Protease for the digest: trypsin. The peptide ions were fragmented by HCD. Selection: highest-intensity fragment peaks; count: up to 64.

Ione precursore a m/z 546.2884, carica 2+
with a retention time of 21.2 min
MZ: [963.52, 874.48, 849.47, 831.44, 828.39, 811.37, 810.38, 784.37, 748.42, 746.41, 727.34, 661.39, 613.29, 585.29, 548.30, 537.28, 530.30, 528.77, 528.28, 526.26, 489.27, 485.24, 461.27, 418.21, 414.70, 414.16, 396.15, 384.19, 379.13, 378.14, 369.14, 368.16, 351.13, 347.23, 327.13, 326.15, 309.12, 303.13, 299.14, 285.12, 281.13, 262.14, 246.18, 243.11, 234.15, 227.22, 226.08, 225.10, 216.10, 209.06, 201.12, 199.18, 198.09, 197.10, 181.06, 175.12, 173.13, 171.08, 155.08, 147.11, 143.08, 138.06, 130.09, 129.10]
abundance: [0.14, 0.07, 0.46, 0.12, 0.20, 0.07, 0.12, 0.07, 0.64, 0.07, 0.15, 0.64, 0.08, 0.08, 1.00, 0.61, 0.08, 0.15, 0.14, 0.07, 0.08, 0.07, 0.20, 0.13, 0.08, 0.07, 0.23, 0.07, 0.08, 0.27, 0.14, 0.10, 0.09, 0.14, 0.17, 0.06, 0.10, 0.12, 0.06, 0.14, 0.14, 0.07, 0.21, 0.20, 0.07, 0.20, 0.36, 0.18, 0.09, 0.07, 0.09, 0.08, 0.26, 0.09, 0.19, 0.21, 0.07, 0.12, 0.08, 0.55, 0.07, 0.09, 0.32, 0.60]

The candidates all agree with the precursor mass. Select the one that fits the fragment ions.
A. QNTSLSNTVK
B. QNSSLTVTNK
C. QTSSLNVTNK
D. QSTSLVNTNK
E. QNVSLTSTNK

A (QNTSLSNTVK).

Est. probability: 0.99
What each peak is: 147.11 (y1 +K) | 246.18 (y2 +V) | 347.23 (y3 +T) | 461.27 (y4 +N) | 548.30 (y5 +S) | 661.39 (y6 +L) | 748.42 (y7 +S) | 849.47 (y8 +T) | 963.52 (y9 +N) | 243.11 (b2 +QN) | 129.10 (y1-H2O) | 130.09 (y1-NH3) | 530.30 (y5-H2O) | 225.10 (b2-H2O) | 226.08 (b2-NH3) | 326.15 (b3-H2O) | 327.13 (b3-NH3) | 414.16 (b4-NH3) | 526.26 (b5-H2O) | 613.29 (b6-H2O) | 727.34 (b7-H2O) | 828.39 (b8-H2O) | 537.28 (precursor-H2O++) | 173.13 (int(SL-CO)) | 198.09 (int(NT-H2O)) | 201.12 (int(SL)) | 216.10 (int(NT)) | 285.12 (int(NTS-H2O)) | 303.13 (int(NTS))